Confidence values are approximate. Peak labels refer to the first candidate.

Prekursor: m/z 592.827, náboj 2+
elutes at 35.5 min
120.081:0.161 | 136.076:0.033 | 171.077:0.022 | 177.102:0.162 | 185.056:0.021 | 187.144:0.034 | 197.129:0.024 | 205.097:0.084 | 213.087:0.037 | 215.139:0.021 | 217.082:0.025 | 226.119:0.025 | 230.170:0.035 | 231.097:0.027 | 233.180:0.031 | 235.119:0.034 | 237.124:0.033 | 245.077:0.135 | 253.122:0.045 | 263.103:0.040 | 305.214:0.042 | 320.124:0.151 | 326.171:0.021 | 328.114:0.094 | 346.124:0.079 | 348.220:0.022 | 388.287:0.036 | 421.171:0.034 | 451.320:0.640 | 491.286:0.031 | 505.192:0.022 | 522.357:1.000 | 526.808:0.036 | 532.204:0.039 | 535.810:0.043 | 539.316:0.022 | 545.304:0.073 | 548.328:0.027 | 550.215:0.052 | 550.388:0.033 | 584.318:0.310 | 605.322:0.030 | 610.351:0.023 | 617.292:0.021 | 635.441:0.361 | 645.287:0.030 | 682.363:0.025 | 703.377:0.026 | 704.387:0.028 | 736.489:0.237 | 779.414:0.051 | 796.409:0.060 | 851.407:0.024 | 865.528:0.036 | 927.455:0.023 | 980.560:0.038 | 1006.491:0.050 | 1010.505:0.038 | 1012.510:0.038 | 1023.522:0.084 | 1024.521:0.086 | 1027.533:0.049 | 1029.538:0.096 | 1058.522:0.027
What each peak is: 451.320 is y1 +K[TMTpro] | 522.357 is y2 +A | 635.441 is y3 +L | 736.489 is y4 +T | 865.528 is y5 +E | 980.560 is y6 +D | 205.097 is b2 +GF | 320.124 is b3 +D | 550.215 is b5 +ET | 532.204 is b5-H2O | 645.287 is b6-H2O | 177.102 is a2 | 584.318 is precursor-NH3(2+) | 187.144 is int(TL-CO) | 197.129 is int(TL-H2O) | 213.087 is int(ET-H2O) | 215.139 is int(TL) | 217.082 is int(DE-CO) | 231.097 is int(ET) | 245.077 is int(DE) | 263.103 is int(FD) | 328.114 is int(DET-H2O) | 346.124 is int(DET) | 120.081 is imm(F) | 305.214 is intact tag
Top hit: GFDETLAK[TMTpro] - 0.99
Mods: a TMTpro tag on K8
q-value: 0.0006
Neutral mass: 1183.639 Da

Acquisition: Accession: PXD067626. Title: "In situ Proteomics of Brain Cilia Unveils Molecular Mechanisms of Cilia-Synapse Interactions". Sample from Mus musculus. Experimental condition: extract: streptavidin-enriched biotinylated proteins; fraction: fraction 4. For digestion, trypsin was used. Fragment ions were generated by HCD.